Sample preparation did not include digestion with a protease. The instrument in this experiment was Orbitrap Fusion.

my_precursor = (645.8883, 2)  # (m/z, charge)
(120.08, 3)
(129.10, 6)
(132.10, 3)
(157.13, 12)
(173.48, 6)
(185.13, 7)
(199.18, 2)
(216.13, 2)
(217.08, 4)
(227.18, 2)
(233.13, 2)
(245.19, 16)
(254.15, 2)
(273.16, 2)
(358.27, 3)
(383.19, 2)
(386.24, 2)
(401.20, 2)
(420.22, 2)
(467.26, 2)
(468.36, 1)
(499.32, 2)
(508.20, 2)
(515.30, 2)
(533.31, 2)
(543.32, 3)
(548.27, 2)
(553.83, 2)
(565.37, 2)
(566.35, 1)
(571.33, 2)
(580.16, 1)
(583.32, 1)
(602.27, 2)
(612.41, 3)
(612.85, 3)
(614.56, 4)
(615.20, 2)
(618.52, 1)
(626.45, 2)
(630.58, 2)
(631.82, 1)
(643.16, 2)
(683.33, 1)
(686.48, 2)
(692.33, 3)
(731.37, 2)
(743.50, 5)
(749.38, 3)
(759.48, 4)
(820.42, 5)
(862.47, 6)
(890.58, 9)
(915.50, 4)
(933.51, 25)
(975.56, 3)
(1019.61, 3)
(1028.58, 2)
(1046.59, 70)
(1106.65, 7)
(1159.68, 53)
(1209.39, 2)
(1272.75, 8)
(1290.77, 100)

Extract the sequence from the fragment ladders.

The precursor, m/z 645.8883 with charge state 2+, has neutral mass 1289.762 Da.

Starting from water plus a proton (19.018), the y series reads from the C-terminus:
y1 132.10: +113.08 = L/I
y2 245.19: +113.09 = L/I
y3 358.27: +113.08 = L/I
y 686.48: +328.21 = a gap, left open
y 743.50: +57.02 = G
y 890.58: +147.08 = F
y 1019.61: +129.03 = E
y 1106.65: +87.04 = S
MH+ exceeds the last y ion by 184.12, corresponding to a gap, perhaps A + L/I

b series, reading in from the N-terminus, initial value a proton (1.007):
b2 185.13: +184.12 = a gap, perhaps A + L/I
b4 401.20: +216.07 = a gap, perhaps D + T, or E + S
b5 548.27: +147.07 = F
b7 692.33: +144.06 = a gap, perhaps G + S
b8 820.42: +128.09 = K
b9 933.51: +113.09 = L/I
b10 1046.59: +113.08 = L/I
b11 1159.68: +113.09 = L/I
The gap from the last b ion to the whole peptide (MH+, less water) is 113.08, which corresponds to L/I

Joining the ladders at b 692.33 and y 686.48: 87.03 = S

Together the steps give (184.12 Da)SEFGSKLLLL, with each open stretch written as its mass. Leu and Ile weigh the same, so both are written L.

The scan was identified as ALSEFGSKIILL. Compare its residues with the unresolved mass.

AL accounts for the 184.12 gap (calc. 184.121).
Total: 1289.759 Da calculated, 1289.762 Da from the precursor.

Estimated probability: 99%
Annotated peaks:
immonium F	120.08
y1	132.10
a2	157.13
b2	185.13
internal SK	216.13
internal SE	217.08
y2-18	227.18
y2	245.19
b3-18	254.15
internal GSK	273.16
y3	358.27
b4-18	383.19
internal GSKI	386.24
b4	401.20
internal FGSK	420.22
b9^2	467.26
internal KIIL	468.36
b5	548.27
y10^2	553.83
b11-18^2	571.33
y6	686.48
b7	692.33
y7	743.50
b8	820.42
y8	890.58
b9-18	915.50
b9	933.51
y9	1019.61
b10-18	1028.58
b10	1046.59
y10	1106.65
b11	1159.68
precursor	1290.77